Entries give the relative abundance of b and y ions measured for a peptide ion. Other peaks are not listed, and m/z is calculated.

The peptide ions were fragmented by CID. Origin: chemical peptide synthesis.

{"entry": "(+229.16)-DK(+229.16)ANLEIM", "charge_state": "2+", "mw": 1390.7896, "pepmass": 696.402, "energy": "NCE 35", "mass": [345.1971, 444.2712, 500.8132, 565.3345, 621.8765, 773.4922, 887.5351, 1000.6191, 1047.6069, 1129.6617], "h": [6, 12, 20, 100, 44, 1, 5, 2, 6, 5], "assignment": ["b1", "b4^2", "b5^2", "b6^2", "b7^2", "b3", "b4", "b5", "y7", "b6"]}

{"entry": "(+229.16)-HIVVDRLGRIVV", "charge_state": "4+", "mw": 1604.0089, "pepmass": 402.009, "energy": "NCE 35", "mass": [184.1182, 240.6602, 290.1944, 317.1975, 339.7286, 367.2291, 373.8994, 375.9083, 406.7769, 413.6030, 464.2903, 480.3132, 496.6506, 513.8246, 563.3588, 619.9008], "h": [2, 3, 5, 3, 3, 37, 5, 3, 7, 2, 12, 14, 2, 100, 69, 7], "assignment": ["b1^2", "b2^2", "b3^2", "b6^3", "b4^2", "b1", "b8^3", "y10^3", "y7^2", "y11^3", "y8^2", "b2", "b11^3", "y9^2", "y10^2", "y11^2"]}

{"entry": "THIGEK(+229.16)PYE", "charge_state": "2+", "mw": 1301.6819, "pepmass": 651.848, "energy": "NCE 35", "mass": [239.1139, 311.1237, 352.1979, 408.1765, 409.2194, 448.2636, 496.7899, 532.7949, 538.2620, 578.3217, 601.3243, 765.4344, 894.4770, 895.5199, 951.4985, 1064.5825], "h": [55, 6, 51, 45, 16, 36, 3, 20, 15, 42, 28, 29, 11, 83, 100, 77], "assignment": ["b2", "y2", "b3", "y3", "b4", "b6^2", "b7^2", "y7^2", "b5", "b8^2", "y8^2", "y4", "y5", "b6", "y6", "y7"]}

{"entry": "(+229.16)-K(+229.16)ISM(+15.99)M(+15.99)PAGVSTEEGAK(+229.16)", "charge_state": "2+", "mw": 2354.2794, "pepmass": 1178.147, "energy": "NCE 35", "mass": [504.3343, 587.4281, 950.4992, 1274.6790], "h": [50, 50, 100, 50], "assignment": ["y3", "b1", "y7", "y11"]}

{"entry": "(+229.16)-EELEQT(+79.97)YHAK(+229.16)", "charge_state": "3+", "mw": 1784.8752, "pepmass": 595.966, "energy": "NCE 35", "mass": [292.6895, 359.2128, 374.2212, 376.2757, 447.3128, 464.7282, 488.2554, 528.7575, 584.3718, 601.3395, 649.8208, 670.2921, 705.8106, 714.3421, 730.3821, 747.4351, 858.4406, 1202.5179], "h": [54, 3, 45, 39, 100, 2, 10, 4, 44, 8, 3, 34, 9, 4, 40, 8, 16, 2], "assignment": ["y3^2", "b1", "y4^2", "y1", "y2", "y5^2", "b2", "y6^2", "y3", "b3", "y8^2", "b8^2", "b9^2", "y9^2", "b4", "y4", "b5", "b7"]}

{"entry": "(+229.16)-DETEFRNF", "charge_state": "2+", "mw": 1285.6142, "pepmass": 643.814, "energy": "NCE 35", "mass": [280.1292, 345.1971, 436.2303, 471.7194, 474.2397, 504.2534, 561.2749, 575.2874, 583.2987, 704.3300, 712.3413, 813.3890, 851.3984, 942.4316], "h": [2, 22, 9, 1, 53, 47, 64, 13, 86, 100, 3, 43, 18, 23], "assignment": ["y2", "b1", "y3", "y7^2", "b2", "b6^2", "b7^2", "b3", "y4", "b4", "y5", "y6", "b5", "y7"]}

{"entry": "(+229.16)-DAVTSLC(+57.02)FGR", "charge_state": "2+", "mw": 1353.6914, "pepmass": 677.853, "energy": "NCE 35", "mass": [232.1404, 345.1971, 370.1814, 379.2088, 416.2343, 505.7580, 515.3027, 539.2395, 616.3503, 652.3235, 703.3824, 739.3556, 816.4664, 840.4033, 939.4717, 976.4971, 1010.5088, 1123.5656, 1180.5870], "h": [2, 88, 1, 8, 40, 2, 40, 9, 20, 10, 24, 24, 23, 53, 33, 28, 100, 7, 13], "assignment": ["y2", "b1", "y6^2", "y3", "b2", "y9^2", "b3", "y4", "b4", "y5", "b5", "y6", "b6", "y7", "y8", "b7", "y9", "b8", "b9"]}

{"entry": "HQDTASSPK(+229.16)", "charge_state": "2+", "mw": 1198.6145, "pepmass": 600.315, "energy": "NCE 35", "mass": [266.1248, 359.7185, 364.1539, 376.2757, 381.1517, 467.7558, 473.3285, 482.1994, 531.7851, 553.2365, 560.3605, 640.2686, 647.3926, 718.4297, 727.3005, 819.4774, 824.3533, 934.5043, 1062.5629], "h": [32, 1, 2, 12, 17, 3, 100, 12, 18, 24, 43, 12, 63, 31, 21, 44, 1, 96, 9], "assignment": ["b2", "y5^2", "b7^2", "y1", "b3", "y7^2", "y2", "b4", "y8^2", "b5", "y3", "b6", "y4", "y5", "b7", "y6", "b8", "y7", "y8"]}

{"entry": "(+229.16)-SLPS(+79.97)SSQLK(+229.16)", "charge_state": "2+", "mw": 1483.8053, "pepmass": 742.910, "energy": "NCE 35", "mass": [376.2757, 430.2863, 694.3374, 704.4504, 791.4824, 958.4808, 1055.5336], "h": [2, 3, 100, 2, 1, 2, 1], "assignment": ["y1", "b2", "b4", "y4", "y5", "y6", "y7"]}

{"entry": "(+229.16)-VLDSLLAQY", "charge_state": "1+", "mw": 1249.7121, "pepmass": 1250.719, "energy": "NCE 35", "mass": [442.3227, 557.3496, 644.3817, 757.4657, 809.4039, 870.5498, 922.4880, 941.5869, 1069.6455], "h": [5, 41, 20, 46, 1, 87, 3, 98, 100], "assignment": ["b2", "b3", "b4", "b5", "y7", "b6", "y8", "b7", "b8"]}

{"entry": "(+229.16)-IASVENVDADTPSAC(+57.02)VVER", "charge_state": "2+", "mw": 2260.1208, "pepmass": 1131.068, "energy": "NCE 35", "mass": [343.2543, 403.2299, 414.2914, 501.3234, 502.2984, 600.3918, 662.3290, 729.4344, 733.3661, 820.3982, 843.4774, 917.4509, 942.5458, 959.9442, 1018.4986, 1057.5728, 1204.5626, 1243.6367, 1319.5896, 1344.6844, 1418.6581, 1532.7009, 1599.8064, 1661.7435, 1760.8120, 1847.8440, 1918.8811, 1957.9739], "h": [6, 1, 9, 11, 4, 10, 3, 20, 3, 3, 20, 28, 25, 2, 100, 57, 51, 64, 25, 13, 6, 13, 2, 8, 4, 8, 9, 1], "assignment": ["b1", "y3", "b2", "b3", "y4", "b4", "y5", "b5", "y6", "y7", "b6", "y8", "b7", "y18^2", "y9", "b8", "y11", "b10", "y12", "b11", "y13", "y14", "b14", "y15", "y16", "y17", "y18", "b17"]}

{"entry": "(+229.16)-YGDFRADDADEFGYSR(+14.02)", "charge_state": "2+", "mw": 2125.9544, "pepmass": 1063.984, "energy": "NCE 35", "mass": [393.2336, 450.2550, 479.7169, 496.2514, 565.2819, 585.2749, 630.2624, 643.3198, 678.3069, 712.3503, 742.8282, 772.3624, 781.8472, 816.3624, 839.3606, 844.8731, 867.8713, 868.4515, 887.3893, 926.4048, 939.4886, 958.4265, 969.9208, 1054.5155, 1073.4534, 1169.5425, 1188.4803, 1240.5796, 1259.5175, 1355.6066, 1415.6187, 1484.6492, 1562.6870, 1631.7175, 1938.8344], "h": [3, 3, 1, 2, 65, 3, 1, 21, 8, 3, 2, 84, 83, 1, 1, 3, 1, 7, 4, 6, 3, 100, 5, 36, 35, 90, 4, 2, 9, 61, 1, 8, 20, 1, 1], "assignment": ["b1", "b2", "y8^2", "y4", "b3", "b8^2", "y11^2", "y5", "b10^2", "b4", "b11^2", "y6", "y13^2", "b12^2", "y14^2", "b13^2", "y15^2", "b5", "y7", "b14^2", "b6", "y8", "b15^2", "b7", "y9", "b8", "y10", "b9", "y11", "b10", "y12", "b11", "y13", "b12", "b15"]}

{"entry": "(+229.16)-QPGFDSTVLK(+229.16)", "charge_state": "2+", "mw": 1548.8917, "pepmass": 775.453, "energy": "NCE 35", "mass": [358.2288, 376.2757, 455.2816, 489.3598, 588.4282, 596.8424, 659.3714, 689.4759, 861.4304, 891.5349, 962.4781, 1038.6033, 1061.5465, 1095.6248, 1174.6306, 1192.6775], "h": [6, 63, 3, 71, 35, 57, 3, 38, 13, 11, 20, 6, 23, 5, 35, 100], "assignment": ["b1", "y1", "b2", "y2", "y3", "y9^2", "b4", "y4", "b6", "y6", "b7", "y7", "b8", "y8", "b9", "y9"]}

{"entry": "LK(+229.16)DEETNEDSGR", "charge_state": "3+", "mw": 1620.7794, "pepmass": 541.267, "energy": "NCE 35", "mass": [175.1190, 232.1404, 293.6917, 319.1725, 358.2130, 389.6699, 422.7343, 434.1994, 454.1912, 471.3492, 473.2581, 518.7125, 563.2420, 576.2260, 586.3762, 594.8009, 652.3144, 677.2849, 695.8304, 715.4188, 724.3411, 754.8549, 778.3326, 844.4614, 907.3752, 945.5090], "h": [27, 18, 5, 32, 41, 50, 55, 100, 27, 55, 59, 77, 77, 27, 59, 55, 45, 82, 14, 32, 32, 14, 77, 32, 41, 9], "assignment": ["y1", "y2", "b3^2", "y3", "b4^2", "y7^2", "b5^2", "y4", "y8^2", "b2", "b6^2", "y9^2", "y5", "y10^2", "b3", "b8^2", "b9^2", "y6", "b10^2", "b4", "b11^2", "y11^2", "y7", "b5", "y8", "b6"]}